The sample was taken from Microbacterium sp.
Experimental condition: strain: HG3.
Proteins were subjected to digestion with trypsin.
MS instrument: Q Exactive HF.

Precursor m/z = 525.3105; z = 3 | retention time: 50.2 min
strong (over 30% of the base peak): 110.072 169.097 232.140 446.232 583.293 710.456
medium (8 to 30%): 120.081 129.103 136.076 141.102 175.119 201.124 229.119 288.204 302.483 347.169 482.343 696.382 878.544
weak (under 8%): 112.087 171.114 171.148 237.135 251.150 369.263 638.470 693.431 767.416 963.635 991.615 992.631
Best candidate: RLVLIDPAIHVDGR, almost certain
Modifications: none; Formula: C70H120N22O19; Cleavages seen: 10 of 13
Fragment ions:
110.072 H immonium
112.087 R-NH3 immonium
141.102 int PA-CO
169.097 int PA
175.119 y1
201.124 int ID-CO
229.119 int ID
232.140 y2
237.135 int HV
251.150 int IH
347.169 y3
369.263 b3
446.232 y4
482.343 b4
583.293 y5
693.431 b6-NH3
696.382 y6
710.456 b6
767.416 y7
878.544 b8
963.635 a9
991.615 b9